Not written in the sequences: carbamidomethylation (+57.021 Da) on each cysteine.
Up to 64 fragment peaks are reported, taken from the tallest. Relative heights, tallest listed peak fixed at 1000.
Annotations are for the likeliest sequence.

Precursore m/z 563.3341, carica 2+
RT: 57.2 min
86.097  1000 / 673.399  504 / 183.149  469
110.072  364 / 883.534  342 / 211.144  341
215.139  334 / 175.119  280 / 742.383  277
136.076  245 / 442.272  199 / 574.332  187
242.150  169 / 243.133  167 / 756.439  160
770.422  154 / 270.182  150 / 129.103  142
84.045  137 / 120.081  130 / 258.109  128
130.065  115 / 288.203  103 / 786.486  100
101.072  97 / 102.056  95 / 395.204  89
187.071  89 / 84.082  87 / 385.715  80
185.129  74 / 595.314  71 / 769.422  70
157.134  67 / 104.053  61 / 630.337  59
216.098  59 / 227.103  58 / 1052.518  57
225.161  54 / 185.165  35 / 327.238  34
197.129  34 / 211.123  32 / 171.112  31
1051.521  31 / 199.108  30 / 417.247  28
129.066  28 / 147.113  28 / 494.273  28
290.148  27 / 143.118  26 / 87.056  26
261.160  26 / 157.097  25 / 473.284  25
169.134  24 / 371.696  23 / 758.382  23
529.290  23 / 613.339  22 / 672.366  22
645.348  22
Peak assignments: L/I immonium at 86.097 | y6 at 673.399 | int PI-CO at 183.149 | y8 at 883.534 | int PI at 211.144 | a2 at 215.139 | y1 at 175.119 | y8²⁺ at 442.272 | y5 at 574.332 | b2 at 243.133 | E-H2O immonium at 84.045 | y2 at 288.203 | y7 at 786.486 | E immonium at 102.056 | int AI at 185.129 | int AI-CO at 157.134 | int TN at 216.098 | int EP at 227.103 | int EP-CO at 199.108 | N immonium at 87.056 | y4 at 473.284
Best hit: LEPIVTNAIR (firm, 99%)
Modifications: none
Elemental formula: C50H88N14O15
Monoisotopic mass: 1124.6554 Da
Explained intensity: 57%
Bonds covered: 7 of 9
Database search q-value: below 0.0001
From protein: Protease FtsH subunit HflC (Pden_3671, A1B894)
Species: Paracoccus denitrificans
Order not shown by the fragments: L1-E2, N7-A8

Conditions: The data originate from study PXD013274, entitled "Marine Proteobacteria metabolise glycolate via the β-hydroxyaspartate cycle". The sample was obtained from Paracoccus denitrificans PD1222. Recorded for this sample: strain: PD1222; material: cells; time: mid-exponential phase; extract: SDS lysate, tryptic peptides (SP3). Protease for the digest: trypsin. Source instrument: Q Exactive.